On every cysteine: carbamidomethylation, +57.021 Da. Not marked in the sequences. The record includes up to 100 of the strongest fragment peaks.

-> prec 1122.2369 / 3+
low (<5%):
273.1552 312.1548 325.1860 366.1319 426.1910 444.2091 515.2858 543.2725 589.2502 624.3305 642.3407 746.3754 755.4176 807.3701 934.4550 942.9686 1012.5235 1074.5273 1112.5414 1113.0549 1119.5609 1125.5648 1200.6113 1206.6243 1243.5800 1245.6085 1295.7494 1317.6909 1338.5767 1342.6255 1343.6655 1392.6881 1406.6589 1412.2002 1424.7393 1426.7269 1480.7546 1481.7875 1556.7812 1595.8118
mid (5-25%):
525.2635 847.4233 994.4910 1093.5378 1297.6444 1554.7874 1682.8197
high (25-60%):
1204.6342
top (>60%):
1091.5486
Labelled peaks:
y(6) 746.3754
y(7) +T 847.4233
y(8) +F 994.4910
y(9) +P 1091.5486
y(10) +L 1204.6342
y(11) +I 1317.6909
y(12) +Y 1480.7546
y(13) +D 1595.8118
y(14) +S 1682.8197
b(4) 444.2091
b(5) +V 543.2725
b(6) +V 642.3407
b(7) +I 755.4176
b(14) 1554.7874
b(17) 2+ +QSD 942.9686
y(9)-NH3 1074.5273
b(3)-H2O 312.1548
b(4)-H2O 426.1910
b(5)-H2O 525.2635
b(6)-H2O 624.3305
b(17)-NH3 2+ 934.4550
Suggested sequence: ESINVVIENIDKEAQSDYILPFTNEQLSR (0.99)
Chemical formula: C147H234N38O52; Precursor mass error: +1.6 ppm; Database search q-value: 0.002; Source protein: Dolichyl-diphosphooligosaccharide--protein glycosyltransferase subunit 1 (SMACR_05819, A0A8S8ZKJ2); Protein's organism: Sordaria macrospora; Neutral mass: 3363.689 Da

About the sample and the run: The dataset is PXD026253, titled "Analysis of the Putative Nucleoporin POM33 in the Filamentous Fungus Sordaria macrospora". The sample material stems from Sordaria macrospora. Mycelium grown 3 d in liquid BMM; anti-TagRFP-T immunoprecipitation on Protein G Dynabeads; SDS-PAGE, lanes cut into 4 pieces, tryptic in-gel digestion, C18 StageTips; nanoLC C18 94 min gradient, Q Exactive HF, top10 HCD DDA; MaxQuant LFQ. Conditions of this sample: material: mycelium; medium: biomalt maize medium (BMM), liquid; time: 3 days growth; extract: anti-TagRFP-T pulldown, in-gel tryptic digest. The digesting enzyme was trypsin. Measured on Q Exactive HF. Charge deconvolution was applied to those fragments whose charge was readable.